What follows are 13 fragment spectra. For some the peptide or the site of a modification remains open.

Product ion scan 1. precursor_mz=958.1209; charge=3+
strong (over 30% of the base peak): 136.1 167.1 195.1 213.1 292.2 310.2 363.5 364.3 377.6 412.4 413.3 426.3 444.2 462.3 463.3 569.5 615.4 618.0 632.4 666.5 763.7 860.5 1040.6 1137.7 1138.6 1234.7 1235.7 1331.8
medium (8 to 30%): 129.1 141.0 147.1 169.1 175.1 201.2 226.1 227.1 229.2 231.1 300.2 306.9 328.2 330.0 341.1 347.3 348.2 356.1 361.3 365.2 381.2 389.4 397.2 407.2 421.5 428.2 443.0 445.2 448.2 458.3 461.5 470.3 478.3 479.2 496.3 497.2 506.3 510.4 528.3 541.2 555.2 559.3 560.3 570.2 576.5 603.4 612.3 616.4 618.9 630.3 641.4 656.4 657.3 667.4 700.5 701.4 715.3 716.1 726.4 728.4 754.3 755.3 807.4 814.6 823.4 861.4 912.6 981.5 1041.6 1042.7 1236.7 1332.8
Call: ETPAPPPST[Phospho]PPPPPPPPPEIS[Phospho]PSTSLK (0.60); else ET[Phospho]PAPPPSTPPPPPPPPPEIS[Phospho]PSTSLK (0.20); else ETPAPPPS[Phospho]TPPPPPPPPPEIS[Phospho]PSTSLK (0.15)
The site of the modification is ambiguous.
Peak labels (best match): y1 at 147.1, y3 at 347.3, y4 at 448.2, y6 at 632.4, y8 at 912.6, y11 at 1235.7, b2 at 231.1, b3 at 328.2, b5 at 496.3, y1-H2O at 129.1, y7-H3PO4 at 701.4, y8-H3PO4 at 814.6, y10-H3PO4 at 1040.6, y11-H3PO4 at 1137.7, y12-H3PO4 at 1234.7, y13-H3PO4²⁺ at 666.5, b2-H2O at 213.1, b3-H2O at 310.2, b4-H2O at 381.2, b5-H2O at 478.3, a3 at 300.2, y15-H3PO4²⁺ or y14²⁺ at 763.7, b9-H3PO4 or y17-H3PO4²⁺ at 860.5, y11+i at 1236.7

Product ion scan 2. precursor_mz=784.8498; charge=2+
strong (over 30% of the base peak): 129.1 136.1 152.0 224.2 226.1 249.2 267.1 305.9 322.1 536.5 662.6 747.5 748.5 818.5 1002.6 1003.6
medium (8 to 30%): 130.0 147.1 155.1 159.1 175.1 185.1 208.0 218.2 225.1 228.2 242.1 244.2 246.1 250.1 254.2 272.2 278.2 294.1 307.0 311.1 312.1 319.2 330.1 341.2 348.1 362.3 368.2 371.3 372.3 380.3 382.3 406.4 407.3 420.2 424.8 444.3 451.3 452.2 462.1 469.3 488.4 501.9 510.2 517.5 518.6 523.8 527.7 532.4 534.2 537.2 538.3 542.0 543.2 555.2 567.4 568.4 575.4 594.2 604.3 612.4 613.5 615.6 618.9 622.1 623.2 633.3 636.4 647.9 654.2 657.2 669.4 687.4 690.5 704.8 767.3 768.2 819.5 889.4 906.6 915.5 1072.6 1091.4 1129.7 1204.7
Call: TGSPGS[Phospho]PSAGGVQSTAK (0.55); else TGS[Phospho]PGSPSAGGVQSTAK (0.40)
The site of the modification is ambiguous.
Peak labels (best match): y1 at 147.1, y3 at 319.2, y4 at 406.4, y5 at 534.2, y6 at 633.3, y7 at 690.5, y8 at 747.5, y9 at 818.5, y11 at 1002.6, y14²⁺ at 662.6, b2 at 159.1, b3 at 246.1, b6 at 567.4, y1-H2O at 129.1, y12-H3PO4²⁺ at 536.5, b3-H2O at 228.2, b5-H2O at 382.3, b6-H3PO4 at 469.3, a7 at 636.4, y2 or a3 at 218.2

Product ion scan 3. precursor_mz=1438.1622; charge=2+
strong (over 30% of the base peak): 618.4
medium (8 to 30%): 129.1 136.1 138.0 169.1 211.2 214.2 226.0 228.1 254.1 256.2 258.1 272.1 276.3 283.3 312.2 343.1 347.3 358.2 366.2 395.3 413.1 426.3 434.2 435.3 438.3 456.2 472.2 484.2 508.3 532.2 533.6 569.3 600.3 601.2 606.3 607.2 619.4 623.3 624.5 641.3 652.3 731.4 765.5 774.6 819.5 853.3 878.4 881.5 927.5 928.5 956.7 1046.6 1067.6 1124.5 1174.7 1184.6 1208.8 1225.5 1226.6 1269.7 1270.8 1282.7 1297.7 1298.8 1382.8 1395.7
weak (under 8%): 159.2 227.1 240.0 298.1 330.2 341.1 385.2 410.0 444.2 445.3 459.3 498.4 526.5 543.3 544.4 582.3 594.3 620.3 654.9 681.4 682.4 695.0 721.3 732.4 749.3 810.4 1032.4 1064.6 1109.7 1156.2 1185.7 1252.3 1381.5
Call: RGS[Phospho]GSVDET[Phospho]LFALPAASEPVIPSSAEK (0.45); else RGSGS[Phospho]VDET[Phospho]LFALPAASEPVIPSSAEK (0.30); else RGS[Phospho]GS[Phospho]VDETLFALPAASEPVIPSSAEK (0.25)
The site of the modification is ambiguous.
Peak labels (best match): y2 at 276.3, y3 at 347.3, y4 at 434.2, y6 at 618.4, y7 at 731.4, y9 at 927.5, y14 at 1382.8, b2 at 214.2, b4 at 438.3, y3-NH3 at 330.2, y6-H2O at 600.3, b3-H3PO4 at 283.3, b5-NH3 at 508.3, b6-H3PO4 at 526.5, b6-H2O at 606.3, b7-H3PO4 at 641.3, b7-H2O at 721.3, b9-NH3 at 1032.4, b10-H3PO4 at 1064.6, b12-H3PO4 at 1282.7, b13-H3PO4 at 1395.7, a1 or y1-H2O at 129.1, y6+i at 619.4, y7+i at 732.4, y9+i at 928.5

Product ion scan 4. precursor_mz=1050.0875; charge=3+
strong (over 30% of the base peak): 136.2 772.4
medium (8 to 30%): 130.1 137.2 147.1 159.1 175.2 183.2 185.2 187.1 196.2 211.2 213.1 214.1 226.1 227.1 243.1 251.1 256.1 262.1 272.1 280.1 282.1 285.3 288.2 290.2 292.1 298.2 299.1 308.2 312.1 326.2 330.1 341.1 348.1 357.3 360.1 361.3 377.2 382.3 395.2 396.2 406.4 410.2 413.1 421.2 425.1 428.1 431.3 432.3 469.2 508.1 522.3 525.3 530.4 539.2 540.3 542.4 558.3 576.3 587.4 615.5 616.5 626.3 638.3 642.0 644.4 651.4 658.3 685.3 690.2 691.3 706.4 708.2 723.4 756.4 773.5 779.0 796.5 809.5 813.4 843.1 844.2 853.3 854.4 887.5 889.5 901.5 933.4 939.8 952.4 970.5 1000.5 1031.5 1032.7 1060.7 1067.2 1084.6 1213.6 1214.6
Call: DPLSYFAAYGSSSSDSSDENS[Phospho]EPEDAGRK (0.60); else DPLSYFAAYGSSSSDSS[Phospho]DENSEPEDAGRK (0.20); else DPLSYFAAYGSSSSDS[Phospho]SDENSEPEDAGRK (0.05)
The site of the modification is ambiguous.
Peak labels (best match): y1 at 147.1, y4 at 431.3, y7 at 772.4, y8 at 901.5, b2 at 213.1, b3 at 326.2, b5 at 576.3, b6 at 723.4, y1-NH3 at 130.1, y6-NH3 at 658.3, y9-H3PO4 at 970.5, y10-H3PO4 at 1084.6, b3-H2O at 308.2, b4-H2O at 395.2, b5-H2O at 558.3, a3 at 298.2, a9 at 1000.5, y11-H3PO4 or y23²⁺ at 1213.6, Y immonium at 136.2, b4-H2O+i at 396.2, y4+i at 432.3, y7+i at 773.5

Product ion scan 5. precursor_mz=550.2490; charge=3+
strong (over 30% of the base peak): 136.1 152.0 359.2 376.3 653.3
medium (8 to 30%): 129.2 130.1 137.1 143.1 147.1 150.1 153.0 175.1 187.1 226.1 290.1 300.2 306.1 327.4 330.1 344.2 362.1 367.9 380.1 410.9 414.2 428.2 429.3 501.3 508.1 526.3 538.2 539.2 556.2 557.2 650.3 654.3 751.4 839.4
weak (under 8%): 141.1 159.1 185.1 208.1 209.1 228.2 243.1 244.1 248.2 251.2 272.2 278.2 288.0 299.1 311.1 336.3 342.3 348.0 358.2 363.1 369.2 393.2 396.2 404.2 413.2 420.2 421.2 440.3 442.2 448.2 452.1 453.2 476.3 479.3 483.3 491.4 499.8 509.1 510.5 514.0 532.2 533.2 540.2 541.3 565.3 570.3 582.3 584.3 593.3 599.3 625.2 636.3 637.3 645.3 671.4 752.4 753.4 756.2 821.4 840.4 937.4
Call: ADLNQGIGEPQS[Phospho]PSR (0.85); else ADLNQGIGEPQSPS[Phospho]R (0.10)
The site of the modification is ambiguous.
Peak labels (best match): y1 at 175.1, y3 at 359.2, y4 at 526.3, y5 at 654.3, y6 at 751.4, y8 at 937.4, b2 at 187.1, b3 at 300.2, b4 at 414.2, b6 at 599.3, y4-H3PO4 at 428.2, y5-H2O at 636.3, y6-H3PO4 at 653.3, y8-H3PO4 at 839.4, b4-H2O at 396.2, b6-NH3 at 582.3, a2 at 159.1, a3 at 272.2, y6²⁺ or b8-H2O²⁺ at 376.3, y4-H3PO4+i at 429.3, y8-H3PO4+i at 840.4

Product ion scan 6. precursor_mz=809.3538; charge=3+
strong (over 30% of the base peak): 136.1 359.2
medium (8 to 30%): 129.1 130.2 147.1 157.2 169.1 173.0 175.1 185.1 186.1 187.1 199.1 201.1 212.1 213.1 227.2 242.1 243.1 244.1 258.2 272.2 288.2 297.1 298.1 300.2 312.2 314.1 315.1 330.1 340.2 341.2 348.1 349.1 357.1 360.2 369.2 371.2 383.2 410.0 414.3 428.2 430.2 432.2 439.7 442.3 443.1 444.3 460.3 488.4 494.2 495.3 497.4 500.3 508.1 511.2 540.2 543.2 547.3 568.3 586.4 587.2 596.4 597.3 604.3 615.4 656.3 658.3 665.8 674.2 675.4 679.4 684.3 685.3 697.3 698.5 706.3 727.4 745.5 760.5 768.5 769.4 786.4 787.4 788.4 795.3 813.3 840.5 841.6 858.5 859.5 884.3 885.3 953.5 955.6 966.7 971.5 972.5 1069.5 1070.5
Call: LAGDMGELALEGAEGQAEGST[Phospho]PDK (0.60); else LAGDMGELALEGAEGQAEGS[Phospho]TPDK (0.40)
The site of the modification is ambiguous.
Peak labels (best match): y1 at 147.1, y3 at 359.2, y4 at 540.2, y6 at 684.3, y7 at 813.3, y8 at 884.3, y10 at 1069.5, b2 at 185.1, b3 at 242.1, b4 at 357.1, b7 at 674.2, b8 at 787.4, b9 at 858.5, b10 at 971.5, y1-H2O at 129.1, y3-H2O at 341.2, y8-H3PO4 at 786.4, b7-H2O at 656.3, b10-H2O at 953.5, a2 at 157.2, y6-H3PO4 or y12-H3PO4²⁺ at 586.4, b14²⁺ or y14-H3PO4²⁺ at 679.4, y3+i at 360.2, b7+i at 675.4, y6+i at 685.3, b8+i at 788.4, b9+i at 859.5, y8+i at 885.3, b10+i at 972.5, y10+i at 1070.5

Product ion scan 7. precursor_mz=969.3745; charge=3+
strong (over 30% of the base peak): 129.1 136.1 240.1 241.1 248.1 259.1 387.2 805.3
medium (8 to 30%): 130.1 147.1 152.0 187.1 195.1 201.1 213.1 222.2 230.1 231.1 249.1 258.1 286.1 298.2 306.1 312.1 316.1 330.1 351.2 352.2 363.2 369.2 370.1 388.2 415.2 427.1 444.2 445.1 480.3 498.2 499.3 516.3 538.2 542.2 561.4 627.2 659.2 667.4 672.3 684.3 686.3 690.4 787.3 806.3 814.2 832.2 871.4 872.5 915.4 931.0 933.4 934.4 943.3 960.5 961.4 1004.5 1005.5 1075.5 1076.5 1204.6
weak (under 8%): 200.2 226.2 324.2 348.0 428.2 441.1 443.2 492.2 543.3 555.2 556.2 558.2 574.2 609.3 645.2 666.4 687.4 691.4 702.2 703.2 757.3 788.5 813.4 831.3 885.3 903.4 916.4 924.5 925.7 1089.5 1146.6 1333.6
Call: EKEEGEEEEGAEEEEAAKDES[Phospho]EDTK (0.99)
Peak labels: y1 at 147.1, y2 at 248.1, y3 at 363.2, y4 at 492.2, y5 at 659.2, y5²⁺ at 330.1, b2 at 258.1, b3 at 387.2, b4 at 516.3, b4²⁺ at 259.1, b6 at 702.2, b7 at 831.3, b8 at 960.5, b9 at 1089.5, b10 at 1146.6, b11²⁺ at 609.3, y1-H2O at 129.1, y2-NH3 at 231.1, y6-H3PO4 at 690.4, y7-H3PO4 at 805.3, y7-H2O at 885.3, y8-H3PO4 at 933.4, y9-H3PO4 at 1004.5, y10-H3PO4 at 1075.5, y10-H3PO4²⁺ at 538.2, y11-H3PO4 at 1204.6, y12-H3PO4 at 1333.6, y12-H3PO4²⁺ at 667.4, b2-H2O at 240.1, b2-NH3 at 241.1, b3-H2O at 369.2, b4-H2O at 498.2, b5-NH3 at 556.2, b6-H2O at 684.3, b7-H2O at 813.4, b8-NH3 at 943.3, a2 or y2-H2O at 230.1, b4-H2O+i at 499.3, y6-H3PO4+i at 691.4, y7-H3PO4+i at 806.3, y8-H3PO4+i at 934.4, y9-H3PO4+i at 1005.5, y10-H3PO4+i at 1076.5

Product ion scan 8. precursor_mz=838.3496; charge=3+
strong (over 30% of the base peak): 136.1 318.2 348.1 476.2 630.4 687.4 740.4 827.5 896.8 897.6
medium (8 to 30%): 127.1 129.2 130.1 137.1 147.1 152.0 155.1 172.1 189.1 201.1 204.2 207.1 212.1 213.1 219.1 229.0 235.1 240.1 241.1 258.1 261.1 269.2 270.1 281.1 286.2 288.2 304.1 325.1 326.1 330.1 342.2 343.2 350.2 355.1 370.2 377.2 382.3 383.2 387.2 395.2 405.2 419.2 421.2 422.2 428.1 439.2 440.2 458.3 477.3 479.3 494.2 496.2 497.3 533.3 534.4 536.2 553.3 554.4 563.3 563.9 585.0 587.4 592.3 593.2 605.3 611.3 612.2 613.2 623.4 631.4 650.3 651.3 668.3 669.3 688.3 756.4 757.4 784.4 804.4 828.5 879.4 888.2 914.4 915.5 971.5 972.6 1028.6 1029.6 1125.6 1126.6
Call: TSSFAEPGGGGGGGGGGPGGSAS[Phospho]GPGGTGGGK (0.80); else TSSFAEPGGGGGGGGGGPGGS[Phospho]ASGPGGTGGGK (0.20)
The site of the modification is ambiguous.
Peak labels (best match): y1 at 147.1, y2 at 204.2, y3 at 261.1, y4 at 318.2, y5 at 419.2, y6 at 476.2, y7 at 533.3, y8 at 630.4, y9 at 687.4, b2 at 189.1, b5 at 494.2, b6 at 623.4, y10-H3PO4 at 756.4, y11-H3PO4 at 827.5, y12-H3PO4 at 914.4, y13-H3PO4 at 971.5, y15-H3PO4 at 1125.6, b3-H2O at 258.1, b4-H2O at 405.2, b6-H2O at 605.3, y17²⁺ or y9-H2O at 669.3, y6+i at 477.3, y8+i at 631.4, y9+i at 688.3, y10-H3PO4+i at 757.4, y11-H3PO4+i at 828.5, y12-H3PO4+i at 915.5, y13-H3PO4+i at 972.6

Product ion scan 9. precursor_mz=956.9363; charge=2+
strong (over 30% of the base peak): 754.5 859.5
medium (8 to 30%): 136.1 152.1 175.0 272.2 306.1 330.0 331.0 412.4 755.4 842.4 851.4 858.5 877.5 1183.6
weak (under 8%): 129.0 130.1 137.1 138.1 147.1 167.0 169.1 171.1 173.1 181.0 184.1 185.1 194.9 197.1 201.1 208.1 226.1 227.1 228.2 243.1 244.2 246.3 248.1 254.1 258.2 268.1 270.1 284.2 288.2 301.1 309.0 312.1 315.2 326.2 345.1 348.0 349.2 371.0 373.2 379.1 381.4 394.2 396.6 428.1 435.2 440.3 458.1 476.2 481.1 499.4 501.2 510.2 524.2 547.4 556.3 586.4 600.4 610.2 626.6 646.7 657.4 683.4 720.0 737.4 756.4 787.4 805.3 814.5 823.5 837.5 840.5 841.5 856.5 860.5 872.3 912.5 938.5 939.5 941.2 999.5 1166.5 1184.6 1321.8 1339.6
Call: SLSTSSS[Phospho]PSSGTPGPSGLAR (0.75); else SLSTSS[Phospho]SPSSGTPGPSGLAR (0.10)
The site of the modification is ambiguous.
Peak labels (best match): y1 at 175.0, y2 at 246.3, y6 at 600.4, y7 at 657.4, y8 at 754.5, y10 at 912.5, y11 at 999.5, y13 at 1183.6, b2 at 201.1, b3 at 288.2, b5 at 476.2, y8-NH3 at 737.4, y9-H2O at 837.5, y13-NH3 at 1166.5, y15-H3PO4 at 1339.6, b3-H2O at 270.1, b5-H2O at 458.1, a2 at 173.1, y8+i at 755.4, y13+i at 1184.6

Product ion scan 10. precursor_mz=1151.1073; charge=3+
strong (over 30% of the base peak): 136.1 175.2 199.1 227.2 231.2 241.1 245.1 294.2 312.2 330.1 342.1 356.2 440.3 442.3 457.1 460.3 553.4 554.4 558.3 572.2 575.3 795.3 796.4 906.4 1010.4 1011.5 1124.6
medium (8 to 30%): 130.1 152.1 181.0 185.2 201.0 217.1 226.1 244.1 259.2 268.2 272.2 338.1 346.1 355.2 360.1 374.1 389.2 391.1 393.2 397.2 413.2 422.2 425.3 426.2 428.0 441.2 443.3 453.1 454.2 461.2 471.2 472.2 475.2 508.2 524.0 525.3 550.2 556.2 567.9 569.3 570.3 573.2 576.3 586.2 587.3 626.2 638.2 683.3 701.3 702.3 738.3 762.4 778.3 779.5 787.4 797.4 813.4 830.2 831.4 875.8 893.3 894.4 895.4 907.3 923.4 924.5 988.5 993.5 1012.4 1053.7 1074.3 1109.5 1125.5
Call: unidentified

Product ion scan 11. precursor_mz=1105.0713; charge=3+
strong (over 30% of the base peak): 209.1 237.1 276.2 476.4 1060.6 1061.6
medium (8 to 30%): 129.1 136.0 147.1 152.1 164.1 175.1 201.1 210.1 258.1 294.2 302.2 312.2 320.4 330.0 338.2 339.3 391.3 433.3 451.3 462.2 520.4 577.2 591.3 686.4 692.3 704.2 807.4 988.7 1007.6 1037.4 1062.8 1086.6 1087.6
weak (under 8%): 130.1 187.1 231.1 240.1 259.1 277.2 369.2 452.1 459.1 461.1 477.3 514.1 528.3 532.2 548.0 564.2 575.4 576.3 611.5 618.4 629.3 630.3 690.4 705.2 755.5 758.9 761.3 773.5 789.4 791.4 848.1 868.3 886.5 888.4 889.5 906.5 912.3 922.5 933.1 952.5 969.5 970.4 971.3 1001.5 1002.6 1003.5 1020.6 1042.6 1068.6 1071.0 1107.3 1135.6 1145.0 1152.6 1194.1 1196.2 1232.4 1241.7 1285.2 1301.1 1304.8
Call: no peptide assigned

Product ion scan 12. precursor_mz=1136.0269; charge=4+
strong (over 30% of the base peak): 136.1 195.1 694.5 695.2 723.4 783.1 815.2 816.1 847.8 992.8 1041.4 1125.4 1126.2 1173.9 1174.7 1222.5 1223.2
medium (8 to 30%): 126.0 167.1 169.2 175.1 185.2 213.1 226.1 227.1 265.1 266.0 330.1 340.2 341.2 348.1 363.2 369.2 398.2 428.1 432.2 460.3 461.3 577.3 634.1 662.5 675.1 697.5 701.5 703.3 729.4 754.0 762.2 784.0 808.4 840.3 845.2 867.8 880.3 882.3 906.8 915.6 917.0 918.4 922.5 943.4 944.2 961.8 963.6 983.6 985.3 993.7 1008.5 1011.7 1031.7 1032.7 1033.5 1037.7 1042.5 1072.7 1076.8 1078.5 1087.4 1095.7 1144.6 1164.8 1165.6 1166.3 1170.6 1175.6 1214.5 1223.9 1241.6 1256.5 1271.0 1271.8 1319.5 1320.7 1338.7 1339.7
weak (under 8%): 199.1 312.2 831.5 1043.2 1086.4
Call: no reliable match

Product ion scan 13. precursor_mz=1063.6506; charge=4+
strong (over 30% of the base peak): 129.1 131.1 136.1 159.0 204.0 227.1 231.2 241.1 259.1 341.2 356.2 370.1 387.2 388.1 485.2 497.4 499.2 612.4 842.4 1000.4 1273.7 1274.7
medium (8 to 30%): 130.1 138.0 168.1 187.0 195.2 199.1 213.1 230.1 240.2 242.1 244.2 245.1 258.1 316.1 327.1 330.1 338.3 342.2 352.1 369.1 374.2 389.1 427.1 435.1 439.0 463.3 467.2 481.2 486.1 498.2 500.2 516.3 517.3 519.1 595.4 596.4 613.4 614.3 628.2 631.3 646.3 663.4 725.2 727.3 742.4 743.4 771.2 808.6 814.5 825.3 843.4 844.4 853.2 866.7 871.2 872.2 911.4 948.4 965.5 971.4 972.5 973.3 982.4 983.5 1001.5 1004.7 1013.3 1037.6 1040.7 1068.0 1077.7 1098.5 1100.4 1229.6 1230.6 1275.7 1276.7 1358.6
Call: unassigned

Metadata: Sampled organism(s): Mus musculus. Data acquired on Orbitrap Fusion Lumos. Expect fragment mass errors of up to 0.5 m/z.